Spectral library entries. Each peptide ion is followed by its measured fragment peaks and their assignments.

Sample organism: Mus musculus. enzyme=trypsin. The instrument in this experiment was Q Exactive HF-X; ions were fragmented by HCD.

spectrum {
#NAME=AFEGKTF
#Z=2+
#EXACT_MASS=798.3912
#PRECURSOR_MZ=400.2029
56.050|0.033 70.066|0.067
71.086|0.036 72.081|0.167
74.060|0.029(immonium T) 84.045|0.132(immonium E-H2O)
84.081|0.082(immonium K-NH3) 85.101|0.030
86.097|0.158 88.040|0.034
102.055|0.051(immonium E) 110.072|0.076
111.044|0.042 112.087|0.030
115.087|0.026 116.070|0.024
120.081|1.000(immonium F) 129.054|0.070
129.092|0.029 129.102|0.530
130.086|0.035 136.076|0.220
143.118|0.047 147.065|0.040
147.113|0.071 166.086|0.049(y1)
171.113|0.027 175.119|0.116
183.124|0.055 186.123|0.195(internal-GK)
191.118|0.851(a2) 203.084|0.053
217.130|0.035 217.155|0.100
219.113|0.158(b2) 249.124|0.087(y2-H2O)
249.159|0.062 262.140|0.071
267.134|0.058(y2) 277.117|0.040(internal-FE)
277.152|0.030 286.150|0.066
297.154|0.086(internal-EGK-H2O) 304.161|0.167
315.166|0.062(internal-EGK) 319.141|0.040
337.689|0.028 348.150|0.079(b3)
363.155|0.027 364.682|0.050(y6++)
368.196|0.093 380.193|0.025
391.208|0.033 395.224|0.035(y3)
398.202|0.064 403.226|0.045
416.214|0.094(internal-EGKT) 418.995|0.040
419.201|0.032 422.238|0.028
452.253|0.090(y4) 474.770|0.028
563.278|0.067(y5-H2O) 581.293|0.059(y5)
}
ID confidence: 99%

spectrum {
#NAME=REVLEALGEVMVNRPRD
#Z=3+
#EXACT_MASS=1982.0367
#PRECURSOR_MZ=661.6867
147.112|0.111 175.119|0.136
181.097|0.180 183.115|0.082
187.145|0.129 190.849|0.069
197.127|0.112 201.124|0.165
215.138|0.115 292.130|0.096
330.142|0.093 387.198|0.096(y3)
409.501|0.082 444.233|0.097(y7++)
493.763|0.355(y8++) 529.377|0.086
617.340|0.296 620.292|0.175
623.345|1.000 625.351|0.129
627.352|0.164(b5) 640.317|0.184(y5-NH3)
642.332|0.091 650.668|0.079
655.682|0.148(precursor-H2O+++) 656.011|0.707(precursor-NH3+++)
679.359|0.102 698.389|0.372(b6)
732.383|0.173 739.384|0.157(y6-NH3)
743.372|0.090(y13++) 782.411|0.145
790.404|0.273(b14-NH3++) 798.920|0.120(b14++)
807.936|0.105 811.473|0.128(b7)
813.459|0.104 846.430|0.094
849.957|0.148 866.475|0.092
870.423|0.293(y7-NH3) 904.968|0.116(y16-H2O++)
913.982|0.139(y16++) 914.474|0.177
962.507|0.190 969.507|0.113(y8-NH3)
997.528|0.546(b9) 1060.553|0.115
1096.598|0.176(b10)
}
ID confidence: 99%